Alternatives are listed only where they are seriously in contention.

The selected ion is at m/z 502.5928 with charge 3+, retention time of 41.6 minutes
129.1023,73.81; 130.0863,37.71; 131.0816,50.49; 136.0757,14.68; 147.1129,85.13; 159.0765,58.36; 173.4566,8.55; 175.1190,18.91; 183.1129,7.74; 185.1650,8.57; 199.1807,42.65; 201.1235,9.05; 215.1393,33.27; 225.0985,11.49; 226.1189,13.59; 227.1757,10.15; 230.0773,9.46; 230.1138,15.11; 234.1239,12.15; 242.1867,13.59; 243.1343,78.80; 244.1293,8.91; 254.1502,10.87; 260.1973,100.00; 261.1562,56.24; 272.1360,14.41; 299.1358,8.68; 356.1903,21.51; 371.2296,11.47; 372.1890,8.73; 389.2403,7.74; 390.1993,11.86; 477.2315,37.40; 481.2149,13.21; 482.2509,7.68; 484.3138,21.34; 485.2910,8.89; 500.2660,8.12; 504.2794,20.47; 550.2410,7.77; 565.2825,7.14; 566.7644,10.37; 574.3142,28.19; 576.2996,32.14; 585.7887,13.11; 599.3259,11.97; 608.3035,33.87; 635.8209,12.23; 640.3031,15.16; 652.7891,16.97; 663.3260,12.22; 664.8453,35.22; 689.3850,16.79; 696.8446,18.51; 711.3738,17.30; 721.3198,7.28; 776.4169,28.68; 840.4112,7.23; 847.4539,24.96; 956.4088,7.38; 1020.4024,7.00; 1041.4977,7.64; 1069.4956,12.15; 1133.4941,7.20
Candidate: ILEM[Oxidation]DRENQTIK
Certainty: high
Modified residues: oxidation on M4 | Share of listed intensity explained: 34% | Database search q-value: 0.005 | Protein: 3-hydroxyacyl-[acyl-carrier-protein] dehydratase FabZ (fabZ, D5RAK3) | Neutral mass: 1504.757 Da
Peak identities:
mz,ion
129.1023,y1-H2O
130.0863,y1-NH3
147.1129,y1
199.1807,a2
227.1757,b2
242.1867,y2-H2O
260.1973,y2
608.3035,y10-CH4SO++
640.3031,y10++
664.8453,y11-CH4SO++
696.8446,y11++

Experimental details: The specimen is from Fusobacterium nucleatum subsp. nucleatum ATCC 23726. Recorded for this sample: strain: ATCC 23726; material: cells; genome: NZ_CP028109.1. Digested with trypsin. Fragment spectra were generated by HCD and measured on Orbitrap Fusion.